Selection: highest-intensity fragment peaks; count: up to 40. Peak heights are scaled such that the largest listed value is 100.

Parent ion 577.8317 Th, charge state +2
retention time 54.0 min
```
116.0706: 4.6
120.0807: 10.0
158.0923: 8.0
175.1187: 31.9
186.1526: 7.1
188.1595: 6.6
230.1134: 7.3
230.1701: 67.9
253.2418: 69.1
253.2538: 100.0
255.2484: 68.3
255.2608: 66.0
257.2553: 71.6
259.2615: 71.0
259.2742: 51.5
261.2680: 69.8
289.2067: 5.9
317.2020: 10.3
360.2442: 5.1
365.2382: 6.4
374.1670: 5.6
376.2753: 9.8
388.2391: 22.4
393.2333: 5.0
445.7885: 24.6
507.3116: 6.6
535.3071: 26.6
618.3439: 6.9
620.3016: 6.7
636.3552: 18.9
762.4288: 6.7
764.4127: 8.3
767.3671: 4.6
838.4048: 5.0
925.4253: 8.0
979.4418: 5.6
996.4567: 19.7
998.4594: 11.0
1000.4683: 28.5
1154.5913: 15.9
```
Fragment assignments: cleaved tag (230.1701); a1 (365.2382); y1 (376.2753); b1 (393.2333); y6 (762.4288)
Sequences that fit:
1. [TMT6plex]-YGNTGGK[TMT6plex] - probable, 90%
Mods: a TMT 6/10/11-plex tag on the N-terminus and a TMT 6/10/11-plex tag on K7
Molecular formula: C45[13C]8H85N11[15N]2O15
Calculated mass: 1153.6497 Da
Precursor mass error: -0.8 ppm
Explained intensity: 10%
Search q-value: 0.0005
Observed mass: 1153.649 Da
Further peaks fit a co-eluting peptide: [TMT6plex]-SAFTQSER (2+, m/z 577.80): y1 (175.1187); b2 (388.2391); b3 (535.3071); y5 (620.3016); b4 (636.3552); b5 (764.4127); y6 (767.3671); y7 (838.4048)

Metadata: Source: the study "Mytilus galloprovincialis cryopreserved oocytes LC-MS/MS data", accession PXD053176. Sample from Mytilus galloprovincialis. Experimental condition: material: oocytes; multiplexed conditions: seawater control, DMSO 1.5 M, ethylene glycol 1.5 M, each cryoprotectant with flash freezing or monitored slow freezing; fraction: 4. Protein cleavage by trypsin. Instrument: LTQ Orbitrap Elite.